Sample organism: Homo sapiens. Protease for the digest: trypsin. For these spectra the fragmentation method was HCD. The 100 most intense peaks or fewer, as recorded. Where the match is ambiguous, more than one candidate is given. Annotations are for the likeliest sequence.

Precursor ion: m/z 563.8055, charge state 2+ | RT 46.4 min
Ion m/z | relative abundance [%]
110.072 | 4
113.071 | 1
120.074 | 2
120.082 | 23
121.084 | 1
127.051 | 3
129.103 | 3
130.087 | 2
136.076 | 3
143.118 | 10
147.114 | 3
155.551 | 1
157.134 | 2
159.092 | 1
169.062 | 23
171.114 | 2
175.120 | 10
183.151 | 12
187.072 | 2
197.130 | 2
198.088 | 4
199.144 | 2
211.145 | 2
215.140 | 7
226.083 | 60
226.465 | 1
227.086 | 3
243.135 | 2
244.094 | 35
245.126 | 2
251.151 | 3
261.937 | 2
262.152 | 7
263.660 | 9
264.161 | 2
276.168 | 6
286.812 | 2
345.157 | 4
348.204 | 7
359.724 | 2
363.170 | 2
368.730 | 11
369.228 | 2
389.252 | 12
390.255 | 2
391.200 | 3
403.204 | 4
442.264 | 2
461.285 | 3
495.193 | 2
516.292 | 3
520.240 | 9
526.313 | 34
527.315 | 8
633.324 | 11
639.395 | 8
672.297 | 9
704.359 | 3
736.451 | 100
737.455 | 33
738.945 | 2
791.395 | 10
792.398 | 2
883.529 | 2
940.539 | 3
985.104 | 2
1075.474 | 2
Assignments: 175.12 [y1+] | 276.17 [y2+] | 389.25 [y3+] | 526.31 [y4+] | 639.40 [y5+] | 736.45 [y6+] | 368.73 [y6++] | 442.26 [y7++] | 940.54 [y8+] | 187.07 [b2+] | 244.09 [b3+] | 359.72 [y6-H2O++] | 169.06 [b2-H2O+] | 226.08 [b3-H2O+] | 183.15 [int. PI-CO] | 197.13 [int. LT-H2O] | 211.15 [int. PI] | 215.14 [int. LT] | 251.15 [int. IH] | 348.20 [int. PIH] | 110.07 [H immonium] | 120.08 [F immonium] | 121.08 [F immonium isotope] | 227.09 [b3-H2O+ isotope] | 369.23 [y6++ isotope] | 390.26 [y3+ isotope] | 527.32 [y4+ isotope] | 737.46 [y6+ isotope]
Shortlist:
#1 (ac)-GSGFPIHLTR (99%)
Elemental formula: C51H79N15O14
Monoisotopic mass: 1125.5931 Da
Precursor mass error: +3.0 ppm
Bond coverage: 8 of 9
Protein's organism: Homo sapiens
Neutral mass: 1125.596 Da